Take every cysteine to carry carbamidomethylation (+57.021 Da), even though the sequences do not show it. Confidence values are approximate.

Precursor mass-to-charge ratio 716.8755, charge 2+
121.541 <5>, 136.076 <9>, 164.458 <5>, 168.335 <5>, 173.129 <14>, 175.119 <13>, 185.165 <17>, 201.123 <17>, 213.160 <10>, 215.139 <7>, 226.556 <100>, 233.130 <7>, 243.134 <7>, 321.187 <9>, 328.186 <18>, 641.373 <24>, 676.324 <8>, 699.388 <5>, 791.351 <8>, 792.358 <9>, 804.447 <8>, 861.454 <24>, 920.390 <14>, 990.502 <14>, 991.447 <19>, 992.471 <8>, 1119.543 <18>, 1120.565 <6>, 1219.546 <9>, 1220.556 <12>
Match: SLIEEGYPQQIR
How sure: confident
Modifications: none | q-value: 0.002 | Protein match: Alpha-1,4 glucan phosphorylase (FOMPIDRAFT_1124792, S8FLU7) | Peptide ends: one end was not made by the enzyme
Fragment annotation: Y immonium 136.076; a2+ 173.129; y1+ 175.119; b2+ 201.123; y5+ 641.373; y7+ 861.454; y8+ 990.502; y9+ 1119.543

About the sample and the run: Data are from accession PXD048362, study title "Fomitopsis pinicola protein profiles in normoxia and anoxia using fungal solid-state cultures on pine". The sample was taken from Fomitopsis pinicola. Enzymatic digestion was performed using trypsin. Data acquired on Orbitrap Exploris 480.